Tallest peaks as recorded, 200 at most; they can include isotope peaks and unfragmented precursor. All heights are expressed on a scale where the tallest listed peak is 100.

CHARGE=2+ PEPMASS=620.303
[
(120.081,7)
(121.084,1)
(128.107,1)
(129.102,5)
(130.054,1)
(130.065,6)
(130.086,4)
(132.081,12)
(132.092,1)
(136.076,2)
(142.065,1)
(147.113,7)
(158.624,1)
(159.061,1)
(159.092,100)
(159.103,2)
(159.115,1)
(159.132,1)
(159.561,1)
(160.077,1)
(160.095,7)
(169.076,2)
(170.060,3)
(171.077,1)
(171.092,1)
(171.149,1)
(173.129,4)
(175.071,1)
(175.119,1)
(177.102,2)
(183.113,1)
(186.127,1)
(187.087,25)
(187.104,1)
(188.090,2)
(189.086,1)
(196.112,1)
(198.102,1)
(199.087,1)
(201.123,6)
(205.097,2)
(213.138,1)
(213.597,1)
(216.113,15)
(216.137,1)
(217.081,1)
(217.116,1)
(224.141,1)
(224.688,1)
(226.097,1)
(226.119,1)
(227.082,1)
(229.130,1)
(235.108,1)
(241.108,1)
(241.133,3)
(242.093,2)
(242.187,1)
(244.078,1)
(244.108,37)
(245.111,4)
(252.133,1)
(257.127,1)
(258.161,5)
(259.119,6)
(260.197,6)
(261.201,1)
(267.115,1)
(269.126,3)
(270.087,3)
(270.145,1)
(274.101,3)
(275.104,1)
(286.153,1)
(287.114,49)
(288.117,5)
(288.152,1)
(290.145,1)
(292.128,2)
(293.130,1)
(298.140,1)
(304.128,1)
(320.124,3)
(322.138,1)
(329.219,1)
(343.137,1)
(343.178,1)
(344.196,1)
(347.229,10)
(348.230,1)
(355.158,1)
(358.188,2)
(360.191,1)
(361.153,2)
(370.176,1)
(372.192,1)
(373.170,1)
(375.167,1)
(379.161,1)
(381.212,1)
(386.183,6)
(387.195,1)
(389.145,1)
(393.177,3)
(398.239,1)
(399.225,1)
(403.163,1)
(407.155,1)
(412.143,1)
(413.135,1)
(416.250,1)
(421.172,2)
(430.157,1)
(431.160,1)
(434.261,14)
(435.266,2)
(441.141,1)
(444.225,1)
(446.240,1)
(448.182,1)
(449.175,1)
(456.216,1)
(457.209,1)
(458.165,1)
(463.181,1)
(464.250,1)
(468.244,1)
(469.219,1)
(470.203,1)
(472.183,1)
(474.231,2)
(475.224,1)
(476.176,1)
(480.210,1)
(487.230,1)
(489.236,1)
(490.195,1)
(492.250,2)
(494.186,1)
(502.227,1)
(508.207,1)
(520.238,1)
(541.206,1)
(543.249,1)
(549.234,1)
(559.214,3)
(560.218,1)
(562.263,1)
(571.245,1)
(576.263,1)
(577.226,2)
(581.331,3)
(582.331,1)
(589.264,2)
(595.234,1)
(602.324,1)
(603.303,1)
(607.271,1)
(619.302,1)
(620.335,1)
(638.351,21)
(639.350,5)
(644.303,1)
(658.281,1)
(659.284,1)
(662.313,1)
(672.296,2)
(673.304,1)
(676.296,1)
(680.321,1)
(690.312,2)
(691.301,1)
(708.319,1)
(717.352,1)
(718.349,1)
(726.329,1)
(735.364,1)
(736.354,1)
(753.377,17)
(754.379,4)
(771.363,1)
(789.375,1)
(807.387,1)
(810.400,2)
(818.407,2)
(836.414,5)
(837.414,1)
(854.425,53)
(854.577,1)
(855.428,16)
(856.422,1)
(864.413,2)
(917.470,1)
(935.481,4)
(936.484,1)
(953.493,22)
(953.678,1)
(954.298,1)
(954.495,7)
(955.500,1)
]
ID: [+43.0058]-GWVTDGFSSLK, probability 80%
Measured neutral mass: 1238.591 Da
Peak identities: y1 = 147.113 | y2 = 260.197 | y3 = 347.229 | y4 = 434.261 | y5 = 581.331 | y6 = 638.351 | y7 = 753.377 | y8 = 854.425 | y9 = 953.493 | b2 = 287.114 | b3 = 386.183 | b4 = 487.230 | y1-H2O = 129.102 | y1-NH3 = 130.086 | y2-H2O = 242.187 | y3-H2O = 329.219 | y4-H2O = 416.250 | y7-H2O = 735.364 | y7-NH3 = 736.354 | y8-H2O = 836.414 | y9-H2O = 935.481 | y9-H2O(2+) = 468.244 | b4-H2O = 469.219 | a2 = 259.119 | a3 = 358.188 | internal VT-CO = 173.129 | internal SS = 175.071 | internal GF-CO = 177.102 | internal VT-H2O = 183.113 | internal TD-CO = 189.086 | internal VT = 201.123 | internal GF = 205.097 | internal TD = 217.081 | internal FS = 235.108 | internal WV-CO = 258.161 | internal WV = 286.153 | internal GFS = 292.128 | internal FSS-H2O = 304.128 | internal DGF = 320.124 | internal FSS = 322.138 | internal VTDG = 373.170 | internal GFSS = 379.161 | internal DGFS = 407.155 | internal TDGF = 421.172 | internal WVTD = 502.227 | F immonium = 120.081 | W immonium = 159.092 | F immonium+i = 121.084 | y2+i = 261.201 | b2+i = 288.117 | internal GFS+i = 293.130 | y3+i = 348.230 | y4+i = 435.266 | y5+i = 582.331 | y6+i = 639.350 | y7+i = 754.379 | y8-H2O+i = 837.414 | y8+i = 855.428 | y9-H2O+i = 936.484 | y9+i = 954.495 | y9+2i = 955.500

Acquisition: Species: Homo sapiens. Sample conditions: material: serum; clinical group: HLA-conferred type 1 diabetes risk; time: time of delivery. Proteolysis: trypsin. Spectra were acquired by HCD fragmentation; the instrument was Q Exactive HF.